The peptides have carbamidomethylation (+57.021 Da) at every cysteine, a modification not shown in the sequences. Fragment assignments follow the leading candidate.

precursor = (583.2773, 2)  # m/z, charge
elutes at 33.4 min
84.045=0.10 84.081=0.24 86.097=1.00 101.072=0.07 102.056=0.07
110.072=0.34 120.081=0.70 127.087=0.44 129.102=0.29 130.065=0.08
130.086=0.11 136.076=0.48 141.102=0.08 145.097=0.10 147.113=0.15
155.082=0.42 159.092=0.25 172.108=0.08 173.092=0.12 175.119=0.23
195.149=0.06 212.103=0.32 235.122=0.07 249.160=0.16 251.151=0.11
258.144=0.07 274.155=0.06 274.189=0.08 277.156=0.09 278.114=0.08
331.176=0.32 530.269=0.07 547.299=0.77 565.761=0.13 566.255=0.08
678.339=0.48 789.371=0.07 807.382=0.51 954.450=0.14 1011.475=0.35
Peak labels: y1 175.119, y5 547.299, y5(2+) 274.155, y6 678.339, y7 807.382, y8 954.450, y9 1011.475, b2 155.082, b3 212.103, y5-17 530.269, a2 127.087, imm F 120.081
Assignment: GPGFQ[Deamidated]MPFAGR (99%)
PTMs: deamidation on Q5; Calculated mass: 1164.5386 Da; Precursor mass error: +1.2 ppm; Share of listed intensity explained: 48%; Cleavages seen: 6 of 10; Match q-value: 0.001; Observed mass: 1164.540 Da; Residues whose order the peaks leave open: G1-P2, P7-G10

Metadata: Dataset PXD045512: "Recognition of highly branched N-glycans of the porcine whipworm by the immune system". The specimen is from Trichuris suis. The protein sample was treated with trypsin for digestion. Mass spectrometer: Q Exactive.